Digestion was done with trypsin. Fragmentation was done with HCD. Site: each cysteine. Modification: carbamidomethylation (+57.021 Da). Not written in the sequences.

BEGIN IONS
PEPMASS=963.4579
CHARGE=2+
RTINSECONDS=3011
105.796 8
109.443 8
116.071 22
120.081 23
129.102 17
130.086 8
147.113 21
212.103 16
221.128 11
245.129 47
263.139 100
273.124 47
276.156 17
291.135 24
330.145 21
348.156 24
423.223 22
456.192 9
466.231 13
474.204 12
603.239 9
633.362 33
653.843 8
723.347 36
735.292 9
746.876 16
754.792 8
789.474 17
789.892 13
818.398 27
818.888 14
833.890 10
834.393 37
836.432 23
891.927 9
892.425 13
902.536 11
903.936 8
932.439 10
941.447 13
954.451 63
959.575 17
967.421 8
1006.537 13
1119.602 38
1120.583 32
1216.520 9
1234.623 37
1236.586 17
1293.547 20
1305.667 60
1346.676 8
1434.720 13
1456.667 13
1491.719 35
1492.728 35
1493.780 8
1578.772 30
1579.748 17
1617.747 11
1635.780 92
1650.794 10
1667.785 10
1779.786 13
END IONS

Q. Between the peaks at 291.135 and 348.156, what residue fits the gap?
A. The match is glycine (G): gap 57.021, residue mass 57.021.

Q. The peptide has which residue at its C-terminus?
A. K (lysine).

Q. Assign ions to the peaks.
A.
147.11 y1
276.16 y2
423.22 y3
633.36 y5
789.47 y6
902.54 y7
959.58 y8
1119.60 y9
1234.62 y10
1305.67 y11
1434.72 y12
1491.72 y13
1578.77 y14
789.89 y14++
1635.78 y15
818.40 y15++
891.93 y16++
291.14 b2
348.16 b3
1293.55 b12
1779.79 b16
129.10 y1-H2O
130.09 y1-NH3
1617.75 y15-H2O
273.12 b2-H2O
330.15 b3-H2O
474.20 b5-H2O
603.24 b6-H2O
116.07 a1
263.14 a2
954.45 precursor-H2O++
120.08 imm. F
892.43 y16++ isotope
1492.73 y13 isotope

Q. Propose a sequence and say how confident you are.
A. {"[+42.0106]-TFGSGEADCGLRPLFEK": 0.99}

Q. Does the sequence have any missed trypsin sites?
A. None.

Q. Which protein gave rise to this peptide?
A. Prothrombin (F2, P00734), residues 328 to 344.

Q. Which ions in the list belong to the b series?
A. b2, b3, b12 and b16.

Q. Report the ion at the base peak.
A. Assignment for m/z 263.139: a2, i.e. the first 2 residues (TF), charge 1+, minus CO.